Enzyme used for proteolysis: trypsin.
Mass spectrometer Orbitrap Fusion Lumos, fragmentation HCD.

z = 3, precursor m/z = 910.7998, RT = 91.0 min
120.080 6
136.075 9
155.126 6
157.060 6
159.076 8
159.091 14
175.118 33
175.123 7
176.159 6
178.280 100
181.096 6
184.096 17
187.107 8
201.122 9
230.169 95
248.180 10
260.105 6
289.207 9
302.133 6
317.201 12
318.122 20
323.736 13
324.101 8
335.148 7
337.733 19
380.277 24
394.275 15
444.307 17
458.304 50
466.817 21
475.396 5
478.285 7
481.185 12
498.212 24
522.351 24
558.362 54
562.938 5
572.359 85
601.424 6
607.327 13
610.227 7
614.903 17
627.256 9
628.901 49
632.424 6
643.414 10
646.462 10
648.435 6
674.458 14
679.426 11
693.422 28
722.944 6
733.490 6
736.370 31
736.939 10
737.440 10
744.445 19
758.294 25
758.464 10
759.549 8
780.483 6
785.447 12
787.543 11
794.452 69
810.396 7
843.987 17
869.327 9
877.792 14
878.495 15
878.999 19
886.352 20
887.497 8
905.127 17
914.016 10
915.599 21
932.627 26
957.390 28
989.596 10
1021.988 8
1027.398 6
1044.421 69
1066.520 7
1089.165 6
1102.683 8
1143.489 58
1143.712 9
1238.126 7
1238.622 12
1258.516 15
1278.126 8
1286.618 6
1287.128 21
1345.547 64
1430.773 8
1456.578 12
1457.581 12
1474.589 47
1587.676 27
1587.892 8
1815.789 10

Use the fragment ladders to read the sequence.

The uncharged mass of the precursor at m/z 910.7998 (3+) is 2729.378 Da.

y ions, from the C-terminus, starting at water plus a proton (19.018):
y1 175.118: +156.100 = R
y2 335.148: +160.030 = C(+57.02)
y3 498.212: +163.064 = Y
y4 627.256: +129.044 = E
y5 758.294: +131.038 = M
y6 886.352: +128.058 = Q
y7 957.390: +71.038 = A
y8 1044.421: +87.031 = S
y9 1143.489: +99.068 = V
y10 1258.516: +115.027 = D
y11 1345.547: +87.031 = S
y12 1474.589: +129.042 = E
y13 1587.676: +113.087 = L/I
y(n) 1815.789: +228.113 = maybe D + L/I, or E + V, or M + P; order not shown
Last y ion to whole peptide (MH+): 914.60 = residues not identified by this step

Starting from a proton (1.007), the b series reads from the N-terminus:
b1 317.201: +316.194 = S with the terminal +229.16
b2 674.458: +357.257 = K(+229.16)
b3 787.543: +113.085 = L/I
b4 915.599: +128.056 = Q
b(n) 1143.712: +228.113 = maybe D + L/I, or E + V, or M + P; order not shown
b(n) 1587.892: +444.180 = residues not identified by this step

Sequence with mass gaps: [TMT6plex]-SK[TMT6plex]LQ[228.113]LESDVSAQMEYC[Carbamidomethyl]R. L is written for L/I.

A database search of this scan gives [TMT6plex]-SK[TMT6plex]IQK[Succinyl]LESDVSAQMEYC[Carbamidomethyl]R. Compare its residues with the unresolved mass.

K[Succinyl] accounts for the 228.113 gap (calc. 228.111).
The whole peptide comes to 2729.377 Da, against 2729.378 measured.

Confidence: high, 90%
Fragment assignments: 136.075 = immonium Y, 159.076 = internal SA, 175.118 = y1, 187.107 = internal VS, 230.169 = cleaved tag, 260.105 = internal QM, 289.207 = a1, 302.133 = internal SDV, 317.201 = b1, 318.122 = y2-NH3, 324.101 = internal YC[Carbamidomethyl], 335.148 = y2, 337.733 = b2++, 394.275 = b3++, 458.304 = b4++, 481.185 = y3-NH3, 498.212 = y3, 572.359 = b5++, 610.227 = y4-NH3, 627.256 = y4, 628.901 = b6++, 646.462 = a2, 674.458 = b2, 693.422 = b7++, 736.939 = b8++, 737.440 = b8++ iso1, 758.294 = y5, 759.549 = a3, 785.447 = b9-H2O++, 787.543 = b3, 794.452 = b9++, 843.987 = b10++, 869.327 = y6-NH3, 878.495 = b11-H2O++, 878.999 = b11-H2O++ iso1, 886.352 = y6, 887.497 = b11++, 905.127 = parent-NH3+++, 914.016 = b12-H2O++, 915.599 = b4, 957.390 = y7, 1027.398 = y8-NH3, 1044.421 = y8, 1143.489 = y9, 1143.712 = b5, 1258.516 = y10, 1345.547 = y11, 1456.578 = y12-H2O, 1457.581 = y12-H2O iso1, 1474.589 = y12, 1587.676 = y13, 1587.892 = b9, 1815.789 = y14